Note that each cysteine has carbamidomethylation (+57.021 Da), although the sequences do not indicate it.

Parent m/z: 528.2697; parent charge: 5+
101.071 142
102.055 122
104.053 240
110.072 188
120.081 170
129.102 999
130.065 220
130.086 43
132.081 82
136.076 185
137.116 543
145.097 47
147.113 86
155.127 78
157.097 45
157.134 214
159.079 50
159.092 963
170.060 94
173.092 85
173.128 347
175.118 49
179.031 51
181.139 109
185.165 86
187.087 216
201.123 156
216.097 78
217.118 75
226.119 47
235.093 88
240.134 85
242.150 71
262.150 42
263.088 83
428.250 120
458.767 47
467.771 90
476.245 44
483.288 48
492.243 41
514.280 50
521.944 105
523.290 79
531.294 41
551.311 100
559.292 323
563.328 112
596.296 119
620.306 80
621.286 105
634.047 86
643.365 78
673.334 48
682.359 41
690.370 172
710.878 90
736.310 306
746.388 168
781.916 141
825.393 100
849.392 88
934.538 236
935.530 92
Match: KLGEMWNNTAADDKQPYEKKAAK via the M+1 peak, probability 85%
Modifications: none
Elemental formula: C115H182N32O37S
Matched intensity: 46%
Backbone bonds with an ion: 8 of 22
Protein match: High mobility group protein B1 (HMGB1, P09429)
Observed mass: 2636.312 Da (M+1 peak)
Order not fixed by the main ion series: K1-E4, W6-T9, D12-Q15, P16-K20
Identified fragments:
* 129.10 = y1-H2O
* 159.09 = Imm-W
* 559.29 = b5
* 104.05 = Imm-M
* 934.54 = y8
* 136.08 = Imm-Y
* 746.39 = y13(2+)
* 201.12 = y2-NH3
* 101.07 = Imm-Q
* 781.92 = y14(2+)
* 102.06 = Imm-E
* 428.25 = b4
* 710.88 = y12(2+)
* 467.77 = y8(2+)
* 147.11 = y1
* 523.29 = y9-NH3(2+)
* 145.10 = y3(2+)
* 458.77 = y8-H2O(2+)
* 130.09 = y1-NH3
* 531.29 = a5

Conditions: Biological source: Homo sapiens. Peptides were produced with trypsin as the protease. Method used for fragmentation: HCD.